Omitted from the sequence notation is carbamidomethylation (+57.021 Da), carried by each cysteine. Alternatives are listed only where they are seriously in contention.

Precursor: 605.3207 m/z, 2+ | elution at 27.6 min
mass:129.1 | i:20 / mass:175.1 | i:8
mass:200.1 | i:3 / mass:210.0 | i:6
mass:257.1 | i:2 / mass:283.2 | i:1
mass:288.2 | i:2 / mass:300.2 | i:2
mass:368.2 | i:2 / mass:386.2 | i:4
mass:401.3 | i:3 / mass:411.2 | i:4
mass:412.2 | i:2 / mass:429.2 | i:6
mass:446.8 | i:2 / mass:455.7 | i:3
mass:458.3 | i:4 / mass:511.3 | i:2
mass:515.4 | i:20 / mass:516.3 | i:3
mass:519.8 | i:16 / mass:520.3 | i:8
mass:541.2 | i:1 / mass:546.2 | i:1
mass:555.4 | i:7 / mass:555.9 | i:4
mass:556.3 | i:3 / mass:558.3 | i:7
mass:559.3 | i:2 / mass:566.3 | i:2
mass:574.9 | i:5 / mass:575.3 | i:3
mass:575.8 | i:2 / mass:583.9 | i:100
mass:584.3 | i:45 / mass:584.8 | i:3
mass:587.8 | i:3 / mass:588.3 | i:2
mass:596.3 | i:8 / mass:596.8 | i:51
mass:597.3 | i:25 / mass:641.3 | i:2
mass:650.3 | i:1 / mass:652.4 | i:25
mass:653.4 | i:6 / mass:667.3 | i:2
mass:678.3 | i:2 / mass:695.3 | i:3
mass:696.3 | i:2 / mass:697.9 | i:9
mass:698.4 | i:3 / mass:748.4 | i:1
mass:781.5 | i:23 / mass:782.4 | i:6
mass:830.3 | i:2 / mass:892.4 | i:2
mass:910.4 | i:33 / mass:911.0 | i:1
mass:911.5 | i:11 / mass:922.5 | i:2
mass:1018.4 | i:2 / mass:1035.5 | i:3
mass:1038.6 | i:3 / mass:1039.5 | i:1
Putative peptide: [+43.0058]-GAKEEHGGLIR
How sure: 0.85
Close rivals: something unlisted (prob. 0.15)
Calculated mass: 1208.6262 Da; Cleavages seen: 9 of 10; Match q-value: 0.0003
Annotation:
175.1	y1
283.2	b3-NH3
288.2	y2
300.2	b3
411.2	b4-H2O
429.2	b4
455.7	y8 2+
458.3	y4
515.4	y5
516.3	y5 isotope
519.8	y9 2+
555.4	y10 2+
558.3	b5
559.3	b5 isotope
596.8	prec-H2O 2+
652.4	y6
653.4	y6 isotope
695.3	b6
781.5	y7
782.4	y7 isotope
892.4	y8-H2O
910.4	y8
922.5	b9
1018.4	b10-NH3
1035.5	b10
1038.6	y9
1039.5	y9 isotope

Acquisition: Source species: Homo sapiens. The peptides result from digestion with trypsin. Instrument used: Orbitrap Fusion Lumos. Fragmentation used: HCD. Expect fragment mass errors of up to 0.5 m/z.